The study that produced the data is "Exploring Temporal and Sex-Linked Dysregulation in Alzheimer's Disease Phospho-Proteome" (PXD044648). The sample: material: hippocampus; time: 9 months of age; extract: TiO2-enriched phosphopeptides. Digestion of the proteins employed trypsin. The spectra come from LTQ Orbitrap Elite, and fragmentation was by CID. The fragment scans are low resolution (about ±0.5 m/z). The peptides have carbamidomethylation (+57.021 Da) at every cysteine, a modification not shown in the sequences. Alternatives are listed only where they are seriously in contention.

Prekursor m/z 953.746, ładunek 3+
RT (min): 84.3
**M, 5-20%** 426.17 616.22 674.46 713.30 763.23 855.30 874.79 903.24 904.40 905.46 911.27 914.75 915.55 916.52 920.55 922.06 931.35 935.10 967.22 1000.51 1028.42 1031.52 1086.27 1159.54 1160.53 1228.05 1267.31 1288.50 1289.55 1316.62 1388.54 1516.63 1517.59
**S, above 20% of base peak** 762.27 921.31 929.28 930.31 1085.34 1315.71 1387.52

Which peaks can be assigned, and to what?
426.17: b4 | 762.27: y6 | 763.23: y6+i | 911.27: y7-H2O | 914.75: y15(2+) | 916.52: b16(2+) | 921.31: precursor-H3PO4(3+) | 929.28: y7 | 930.31: y7+i | 1000.51: b18-H3PO4(2+) | 1028.42: y8 | 1031.52: b9 | 1085.34: y9 | 1086.27: y9+i | 1159.54: b10 | 1228.05: b21(2+) | 1267.31: y21(2+) | 1288.50: b11 | 1315.71: y22(2+) | 1387.52: b12 | 1388.54: b12+i | 1516.63: b13 | 1517.59: b13+i

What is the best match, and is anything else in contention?
TQPVTFDEIQEVEEEGVS[+79.9663]PMEEEK (confidence 0.99)